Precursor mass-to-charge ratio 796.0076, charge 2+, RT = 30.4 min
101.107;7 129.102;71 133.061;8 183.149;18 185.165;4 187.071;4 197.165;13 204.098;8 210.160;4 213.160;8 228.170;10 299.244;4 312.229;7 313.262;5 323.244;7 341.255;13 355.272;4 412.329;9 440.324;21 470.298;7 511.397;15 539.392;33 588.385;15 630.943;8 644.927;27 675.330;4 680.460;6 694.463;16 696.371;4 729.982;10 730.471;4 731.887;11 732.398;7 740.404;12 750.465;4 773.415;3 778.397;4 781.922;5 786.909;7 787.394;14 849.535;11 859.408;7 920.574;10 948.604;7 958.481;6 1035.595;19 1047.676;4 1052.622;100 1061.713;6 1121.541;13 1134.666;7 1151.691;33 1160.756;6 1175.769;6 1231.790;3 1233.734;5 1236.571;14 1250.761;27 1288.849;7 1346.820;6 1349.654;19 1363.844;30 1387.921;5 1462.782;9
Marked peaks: {"101.11": "a1", "133.06": "y1", "185.17": "internal VI-CO", "187.07": "y2-NH3", "204.10": "y2", "210.16": "b2-H2O", "213.16": "internal VI", "228.17": "b2", "312.23": "internal VIV", "313.26": "a3", "323.24": "b3-H2O", "341.26": "b3", "412.33": "a4", "440.32": "b4", "511.40": "a5", "539.39": "b5", "588.39": "b11^2", "644.93": "b12^2", "694.46": "b13^2", "729.98": "b14^2", "1035.60": "y10-NH3", "1052.62": "y10", "1061.71": "b10", "1134.67": "y11-NH3", "1151.69": "y11", "1175.77": "b11", "1233.73": "y12-NH3", "1250.76": "y12", "1288.85": "b12", "1346.82": "y13-NH3", "1363.84": "y13", "1387.92": "b13"}
Top candidate: KVIVVPGRLVNIVAN 99%
Molecular formula: C73H131N21O18
Precursor error: +1.6 ppm
Bonds covered: 9 of 14
Protein match: Leucine--tRNA ligase (leuS, B2UM29)
Location: 843-857
Protein's organism: Akkermansia muciniphila
Order not shown by the fragments: K1-V2, P6-V10

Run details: The sample is from Akkermansia muciniphila ATCC BAA-835. Sample details: strain: MucT (ATCC BAA-835); material: cells; medium: basal medium; treatment: vehicle control; time: 12 h. Proteins were subjected to digestion with trypsin. Note that the data were acquired on Orbitrap Exploris 480 with HCD fragmentation.